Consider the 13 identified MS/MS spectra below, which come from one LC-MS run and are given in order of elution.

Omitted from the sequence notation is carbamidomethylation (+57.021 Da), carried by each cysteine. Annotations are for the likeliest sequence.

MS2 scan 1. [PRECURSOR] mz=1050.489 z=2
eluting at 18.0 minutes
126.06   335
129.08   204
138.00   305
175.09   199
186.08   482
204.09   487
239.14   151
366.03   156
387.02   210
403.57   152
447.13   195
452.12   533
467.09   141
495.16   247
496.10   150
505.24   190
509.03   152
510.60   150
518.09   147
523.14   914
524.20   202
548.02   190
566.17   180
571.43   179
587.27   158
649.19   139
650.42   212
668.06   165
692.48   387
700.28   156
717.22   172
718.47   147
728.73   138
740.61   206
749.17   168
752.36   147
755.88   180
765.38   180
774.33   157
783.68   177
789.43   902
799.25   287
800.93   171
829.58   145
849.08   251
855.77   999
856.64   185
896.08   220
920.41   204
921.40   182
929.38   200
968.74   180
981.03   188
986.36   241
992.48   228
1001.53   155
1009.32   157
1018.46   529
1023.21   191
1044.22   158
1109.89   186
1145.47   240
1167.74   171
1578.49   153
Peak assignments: [(175.09, "y1"), (186.08, "b2"), (452.12, "b4"), (495.16, "a5"), (505.24, "b5-H2O"), (523.14, "b5"), (524.20, "b5 isotope"), (692.48, "y11++"), (700.28, "b7-NH3"), (717.22, "b7"), (789.43, "y13++"), (929.38, "y7")]
Hits: {"ANEHAPPPPEMPSWQQQR": "90%"}

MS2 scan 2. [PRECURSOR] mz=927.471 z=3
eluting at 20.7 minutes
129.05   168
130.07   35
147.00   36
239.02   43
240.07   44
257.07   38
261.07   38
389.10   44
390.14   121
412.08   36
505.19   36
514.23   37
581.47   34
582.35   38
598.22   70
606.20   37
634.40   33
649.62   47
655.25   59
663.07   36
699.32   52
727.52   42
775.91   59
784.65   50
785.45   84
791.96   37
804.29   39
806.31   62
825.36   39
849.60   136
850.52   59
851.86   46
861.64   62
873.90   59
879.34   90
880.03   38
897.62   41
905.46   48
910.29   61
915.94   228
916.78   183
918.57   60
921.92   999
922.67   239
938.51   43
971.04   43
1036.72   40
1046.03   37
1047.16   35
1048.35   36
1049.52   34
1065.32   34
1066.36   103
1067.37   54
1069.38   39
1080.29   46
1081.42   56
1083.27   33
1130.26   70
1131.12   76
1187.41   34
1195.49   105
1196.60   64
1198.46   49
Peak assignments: [(129.05, "y1-H2O or b2++"), (147.00, "y1"), (240.07, "b2-NH3"), (257.07, "b2"), (390.14, "y3"), (849.60, "y14++"), (1066.36, "b9-NH3"), (1067.37, "b9-NH3 isotope"), (1195.49, "y10"), (1196.60, "y10 isotope")]
Hits: {"QQQHTSMLEPYKNPNLLRPDWGK": "90%"}

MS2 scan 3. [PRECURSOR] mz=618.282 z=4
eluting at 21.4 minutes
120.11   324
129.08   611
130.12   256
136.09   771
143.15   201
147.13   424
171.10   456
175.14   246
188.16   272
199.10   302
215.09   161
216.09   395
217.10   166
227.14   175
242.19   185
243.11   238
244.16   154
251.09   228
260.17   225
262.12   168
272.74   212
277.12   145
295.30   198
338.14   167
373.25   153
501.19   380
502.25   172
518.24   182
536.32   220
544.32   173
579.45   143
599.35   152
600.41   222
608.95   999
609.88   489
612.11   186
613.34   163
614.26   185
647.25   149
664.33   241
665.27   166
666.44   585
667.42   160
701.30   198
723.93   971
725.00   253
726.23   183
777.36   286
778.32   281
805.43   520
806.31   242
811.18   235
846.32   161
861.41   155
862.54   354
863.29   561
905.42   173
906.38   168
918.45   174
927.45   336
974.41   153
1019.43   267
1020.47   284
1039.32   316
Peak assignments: [(120.11, "F immonium"), (136.09, "Y immonium"), (175.14, "y1"), (242.19, "b2"), (338.14, "y2"), (501.19, "y3"), (502.25, "y3 isotope"), (518.24, "b4"), (544.32, "y8++"), (599.35, "b5-H2O"), (608.95, "y9++"), (614.26, "y4"), (666.44, "y10++"), (701.30, "y5"), (723.93, "y11++"), (805.43, "y12++"), (861.41, "b7"), (863.29, "y13++"), (927.45, "y14++")]
Hits: {"LKEFVEDYDDERDDSLYYR": "99%"}

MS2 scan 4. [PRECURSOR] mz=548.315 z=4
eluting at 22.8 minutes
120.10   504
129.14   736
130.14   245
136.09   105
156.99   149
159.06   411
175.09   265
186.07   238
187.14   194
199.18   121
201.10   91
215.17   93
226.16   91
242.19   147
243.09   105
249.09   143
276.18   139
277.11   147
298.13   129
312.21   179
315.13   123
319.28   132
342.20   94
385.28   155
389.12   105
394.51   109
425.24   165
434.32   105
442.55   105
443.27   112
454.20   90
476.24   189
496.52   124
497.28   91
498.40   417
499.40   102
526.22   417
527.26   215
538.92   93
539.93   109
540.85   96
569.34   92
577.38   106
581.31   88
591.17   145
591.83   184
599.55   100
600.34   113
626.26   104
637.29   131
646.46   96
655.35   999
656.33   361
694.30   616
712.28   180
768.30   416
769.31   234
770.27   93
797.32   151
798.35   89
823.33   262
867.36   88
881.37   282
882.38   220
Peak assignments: [(159.06, "W immonium"), (175.09, "y1"), (242.19, "b2"), (312.21, "y2"), (342.20, "a3"), (425.24, "y3"), (434.32, "b8++"), (498.40, "b9++"), (526.22, "y4"), (637.29, "y5-H2O"), (655.35, "y5"), (656.33, "y5 isotope"), (768.30, "y6"), (769.31, "y6 isotope"), (867.36, "b8"), (881.37, "y7")]
Hits: {"LKKPLTDAQWQLLETLHR": "99%"}

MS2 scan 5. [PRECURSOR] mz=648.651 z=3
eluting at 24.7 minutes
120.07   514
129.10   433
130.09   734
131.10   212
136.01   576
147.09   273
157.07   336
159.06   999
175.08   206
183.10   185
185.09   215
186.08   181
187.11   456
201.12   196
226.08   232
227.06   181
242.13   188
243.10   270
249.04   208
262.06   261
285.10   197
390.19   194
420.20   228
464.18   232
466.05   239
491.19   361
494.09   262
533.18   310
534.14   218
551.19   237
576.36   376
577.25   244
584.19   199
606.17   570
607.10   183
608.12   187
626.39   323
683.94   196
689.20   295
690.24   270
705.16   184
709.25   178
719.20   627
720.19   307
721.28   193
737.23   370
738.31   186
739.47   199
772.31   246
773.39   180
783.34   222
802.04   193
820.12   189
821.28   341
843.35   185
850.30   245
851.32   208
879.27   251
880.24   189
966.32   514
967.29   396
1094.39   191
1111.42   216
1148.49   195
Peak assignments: [(157.07, "y1-H2O"), (159.06, "W immonium"), (175.08, "y1"), (183.10, "b3++"), (262.06, "y2"), (390.19, "y3"), (464.18, "b4"), (491.19, "y4"), (533.18, "b9++ or b5-H2O"), (551.19, "b5"), (606.17, "y5"), (607.10, "y5 isotope"), (709.25, "a6"), (719.20, "y6"), (720.19, "y6 isotope"), (737.23, "b6"), (738.31, "b6 isotope"), (850.30, "b7"), (879.27, "y7"), (966.32, "y8"), (967.29, "y8 isotope"), (1094.39, "y9")]
Hits: {"HLNVSWLQSCLDTQSR": "99%"}

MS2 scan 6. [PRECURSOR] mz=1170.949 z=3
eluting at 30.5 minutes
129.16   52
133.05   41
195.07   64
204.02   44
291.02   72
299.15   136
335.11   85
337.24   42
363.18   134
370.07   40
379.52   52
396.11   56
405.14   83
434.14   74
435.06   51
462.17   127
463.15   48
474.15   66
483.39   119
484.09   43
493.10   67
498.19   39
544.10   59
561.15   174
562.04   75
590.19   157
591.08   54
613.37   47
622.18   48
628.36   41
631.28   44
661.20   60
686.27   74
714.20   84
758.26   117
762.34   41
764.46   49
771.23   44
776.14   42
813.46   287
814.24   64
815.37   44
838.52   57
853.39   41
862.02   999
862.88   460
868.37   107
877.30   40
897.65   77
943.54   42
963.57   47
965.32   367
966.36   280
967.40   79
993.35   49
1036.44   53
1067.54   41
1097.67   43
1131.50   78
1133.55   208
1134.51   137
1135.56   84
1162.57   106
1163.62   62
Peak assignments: [(204.02, "y2"), (299.15, "b3"), (335.11, "y3"), (462.17, "b4"), (463.15, "b4 isotope"), (483.39, "y9++"), (561.15, "y5"), (562.04, "y5 isotope"), (631.28, "y12++"), (813.46, "y16++"), (862.02, "y17++"), (868.37, "y8"), (943.54, "b18++"), (965.32, "y9"), (966.36, "y9 isotope"), (1036.44, "y10"), (1133.55, "y11"), (1134.51, "y11 isotope")]
Hits: {"GLQYPFPSHPPLPNTAAPPPAVQPAPPPLPEMGK": "90%"}

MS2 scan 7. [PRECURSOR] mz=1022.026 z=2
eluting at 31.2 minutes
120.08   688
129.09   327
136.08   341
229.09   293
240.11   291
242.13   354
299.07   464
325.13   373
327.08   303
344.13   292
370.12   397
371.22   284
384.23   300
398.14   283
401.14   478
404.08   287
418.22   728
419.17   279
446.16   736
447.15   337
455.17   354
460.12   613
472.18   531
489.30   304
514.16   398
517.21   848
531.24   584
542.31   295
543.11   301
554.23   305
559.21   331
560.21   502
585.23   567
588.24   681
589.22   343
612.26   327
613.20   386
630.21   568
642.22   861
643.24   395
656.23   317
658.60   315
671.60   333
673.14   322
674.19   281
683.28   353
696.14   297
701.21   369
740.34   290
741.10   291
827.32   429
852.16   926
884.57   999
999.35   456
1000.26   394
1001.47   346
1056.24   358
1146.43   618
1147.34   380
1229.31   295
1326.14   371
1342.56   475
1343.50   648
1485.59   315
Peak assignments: [(120.08, "F immonium"), (129.09, "y1-H2O"), (398.14, "y4"), (446.16, "b5"), (531.24, "a6"), (559.21, "b6"), (612.26, "b7-H2O"), (630.21, "b7"), (642.22, "y6"), (643.24, "y6 isotope"), (683.28, "b8-H2O"), (701.21, "b8"), (827.32, "y8"), (999.35, "y10"), (1146.43, "y11"), (1147.34, "y11 isotope"), (1342.56, "y13")]
Hits: {"LAFGGIAAPVFGDANPFGGHK": "90%"}

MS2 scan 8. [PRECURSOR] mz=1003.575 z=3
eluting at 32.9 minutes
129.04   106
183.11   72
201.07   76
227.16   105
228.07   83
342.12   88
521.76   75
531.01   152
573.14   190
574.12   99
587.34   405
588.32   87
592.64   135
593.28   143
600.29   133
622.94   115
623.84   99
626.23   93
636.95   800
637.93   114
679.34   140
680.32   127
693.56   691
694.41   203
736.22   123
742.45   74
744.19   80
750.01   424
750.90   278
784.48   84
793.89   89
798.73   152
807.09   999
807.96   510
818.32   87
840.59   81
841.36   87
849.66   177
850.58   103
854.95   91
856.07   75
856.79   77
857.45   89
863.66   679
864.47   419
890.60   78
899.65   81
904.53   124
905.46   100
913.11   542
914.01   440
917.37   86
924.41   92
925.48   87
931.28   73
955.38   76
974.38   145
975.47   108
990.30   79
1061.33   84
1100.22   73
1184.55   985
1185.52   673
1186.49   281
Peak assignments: [(531.01, "b9++"), (587.34, "b10++"), (626.23, "b6"), (636.95, "b11++"), (679.34, "b18+++"), (693.56, "b12++"), (750.01, "b13++"), (807.09, "b14++"), (818.32, "y7"), (863.66, "b15++"), (913.11, "b16++"), (917.37, "y8"), (974.38, "y9"), (975.47, "y9 isotope"), (1184.55, "y11"), (1185.52, "y11 isotope")]
Hits: {"KGLVIDHCHLVILNIVPLGVESLVTNR": "90%"}

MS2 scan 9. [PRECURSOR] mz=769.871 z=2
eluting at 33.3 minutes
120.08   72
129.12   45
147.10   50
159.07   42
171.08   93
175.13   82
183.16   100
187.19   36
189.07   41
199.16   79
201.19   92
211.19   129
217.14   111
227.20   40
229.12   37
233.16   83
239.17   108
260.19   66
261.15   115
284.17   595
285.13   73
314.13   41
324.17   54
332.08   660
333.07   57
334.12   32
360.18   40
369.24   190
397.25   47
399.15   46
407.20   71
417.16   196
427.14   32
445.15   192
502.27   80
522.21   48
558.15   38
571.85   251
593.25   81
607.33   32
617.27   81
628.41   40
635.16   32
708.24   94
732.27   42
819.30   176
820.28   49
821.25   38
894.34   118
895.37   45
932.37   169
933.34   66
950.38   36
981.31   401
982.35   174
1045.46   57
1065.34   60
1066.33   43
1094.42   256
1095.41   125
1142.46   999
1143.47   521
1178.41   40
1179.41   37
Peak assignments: [(120.08, "F immonium"), (147.10, "y1"), (159.07, "W immonium"), (189.07, "a2"), (217.14, "b2"), (260.19, "y2"), (314.13, "b3-H2O"), (332.08, "b3"), (407.20, "y3"), (417.16, "a4"), (427.14, "b4-H2O"), (445.15, "b4"), (522.21, "y4"), (558.15, "b5"), (593.25, "y5"), (617.27, "a6"), (708.24, "y6"), (894.34, "y7"), (895.37, "y7 isotope"), (981.31, "y8"), (982.35, "y8 isotope"), (1094.42, "y9"), (1095.41, "y9 isotope")]
Hits: {"TDDIISWDADFLK": "99%"}

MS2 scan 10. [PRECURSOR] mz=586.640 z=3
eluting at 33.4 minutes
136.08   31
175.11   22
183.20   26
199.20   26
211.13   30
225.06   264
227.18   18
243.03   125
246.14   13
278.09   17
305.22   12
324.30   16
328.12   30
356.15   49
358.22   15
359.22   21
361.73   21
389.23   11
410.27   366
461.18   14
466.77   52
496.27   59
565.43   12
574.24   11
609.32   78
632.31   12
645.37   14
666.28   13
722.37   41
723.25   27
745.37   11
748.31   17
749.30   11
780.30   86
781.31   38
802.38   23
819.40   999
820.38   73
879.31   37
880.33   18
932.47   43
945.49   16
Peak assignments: [(175.11, "y1"), (609.32, "y5"), (780.30, "y8"), (781.31, "y8 isotope")]
Hits: {"YNLPFLMVGGGGYTIR": "90%"}

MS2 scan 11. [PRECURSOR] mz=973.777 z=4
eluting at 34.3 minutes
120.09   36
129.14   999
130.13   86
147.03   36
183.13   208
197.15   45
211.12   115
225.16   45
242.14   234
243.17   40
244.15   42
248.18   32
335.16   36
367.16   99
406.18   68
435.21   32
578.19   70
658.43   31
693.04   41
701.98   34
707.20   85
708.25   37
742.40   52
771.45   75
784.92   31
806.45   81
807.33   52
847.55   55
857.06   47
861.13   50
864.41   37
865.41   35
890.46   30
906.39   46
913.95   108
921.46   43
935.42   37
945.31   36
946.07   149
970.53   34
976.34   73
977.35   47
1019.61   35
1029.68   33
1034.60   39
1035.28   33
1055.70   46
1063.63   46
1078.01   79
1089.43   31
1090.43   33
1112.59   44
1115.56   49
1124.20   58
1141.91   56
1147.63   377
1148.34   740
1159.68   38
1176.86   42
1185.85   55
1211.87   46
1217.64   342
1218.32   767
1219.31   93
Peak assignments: [(120.09, "F immonium"), (129.14, "y1-H2O"), (147.03, "y1"), (225.16, "b2-NH3"), (242.14, "b2"), (248.18, "y2"), (335.16, "y3"), (406.18, "y4"), (435.21, "b4-NH3"), (578.19, "y6"), (707.20, "y7"), (708.25, "y7 isotope"), (806.45, "y8"), (807.33, "y8 isotope"), (970.53, "y19++"), (976.34, "y10"), (977.35, "y10 isotope"), (1063.63, "y21++"), (1089.43, "y11"), (1147.63, "b10"), (1217.64, "y34+++")]
Hits: {"LKPLPLETVRPFVFESVVLADHADELGLVEGDASTK": "99%"}

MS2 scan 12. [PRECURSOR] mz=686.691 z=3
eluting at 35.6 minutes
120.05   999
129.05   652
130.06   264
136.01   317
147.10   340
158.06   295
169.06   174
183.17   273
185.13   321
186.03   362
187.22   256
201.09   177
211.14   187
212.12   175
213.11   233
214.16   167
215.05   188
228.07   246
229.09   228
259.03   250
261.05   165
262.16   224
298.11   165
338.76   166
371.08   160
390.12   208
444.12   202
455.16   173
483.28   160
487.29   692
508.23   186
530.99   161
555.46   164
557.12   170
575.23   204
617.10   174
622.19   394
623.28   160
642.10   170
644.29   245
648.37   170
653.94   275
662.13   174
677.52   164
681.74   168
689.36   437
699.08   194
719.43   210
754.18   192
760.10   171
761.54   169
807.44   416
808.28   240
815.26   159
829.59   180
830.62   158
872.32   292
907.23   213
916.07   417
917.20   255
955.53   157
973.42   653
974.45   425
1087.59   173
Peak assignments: [(120.05, "F immonium"), (129.05, "y1-H2O"), (147.10, "y1"), (158.06, "a2 or b3++"), (169.06, "b2-NH3"), (186.03, "b2"), (298.11, "b3-NH3"), (390.12, "y3-NH3"), (444.12, "b4"), (487.29, "y8++"), (557.12, "b5-H2O"), (575.23, "b5"), (644.29, "b6-H2O"), (648.37, "y5"), (662.13, "b6"), (699.08, "y12++"), (761.54, "y6"), (872.32, "b8"), (955.53, "y8-H2O"), (973.42, "y8"), (974.45, "y8 isotope"), (1087.59, "y9")]
Hits: {"NAEEMSPIVNPDILQFIK": "99%"}

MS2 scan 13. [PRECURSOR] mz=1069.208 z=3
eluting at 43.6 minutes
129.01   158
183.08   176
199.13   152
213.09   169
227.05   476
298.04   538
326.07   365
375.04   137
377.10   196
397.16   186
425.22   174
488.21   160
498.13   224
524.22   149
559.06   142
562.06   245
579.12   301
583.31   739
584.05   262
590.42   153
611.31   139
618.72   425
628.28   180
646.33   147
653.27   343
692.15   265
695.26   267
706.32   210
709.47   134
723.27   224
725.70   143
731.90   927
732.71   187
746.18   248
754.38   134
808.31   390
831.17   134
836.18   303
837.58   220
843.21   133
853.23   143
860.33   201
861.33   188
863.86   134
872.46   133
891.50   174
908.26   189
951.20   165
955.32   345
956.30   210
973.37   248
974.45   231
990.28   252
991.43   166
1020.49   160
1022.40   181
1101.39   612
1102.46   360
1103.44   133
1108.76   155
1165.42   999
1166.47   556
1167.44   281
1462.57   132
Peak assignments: [(377.10, "y3"), (524.22, "y4"), (562.06, "b5-NH3"), (579.12, "b5"), (583.31, "y10++"), (618.72, "y11++"), (692.15, "b6"), (695.26, "y6"), (731.90, "y13++"), (746.18, "b7-NH3"), (808.31, "y7"), (860.33, "b8-NH3"), (872.46, "b16++"), (955.32, "y8"), (956.30, "y8 isotope"), (973.37, "b9-NH3"), (990.28, "b9"), (991.43, "b9 isotope"), (1108.76, "y20++"), (1165.42, "y10"), (1166.47, "y10 isotope"), (1462.57, "y13")]
Hits: {"GFNM[Oxidation]LLANLPDLVLDTPEAPIM[Oxidation]LGNFMAR": "90%"}

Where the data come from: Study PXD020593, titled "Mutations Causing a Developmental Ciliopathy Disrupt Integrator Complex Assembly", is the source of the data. The study's record names Drosophila melanogaster and Homo sapiens. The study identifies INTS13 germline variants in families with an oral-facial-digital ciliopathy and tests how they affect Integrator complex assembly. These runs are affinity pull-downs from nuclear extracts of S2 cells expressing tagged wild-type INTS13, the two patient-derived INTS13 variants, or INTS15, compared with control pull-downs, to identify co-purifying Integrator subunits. Protein cleavage by trypsin. The mass spectrometer used for acquisition was Orbitrap Fusion. Low-resolution MS/MS; allow 0.5 m/z on fragment masses.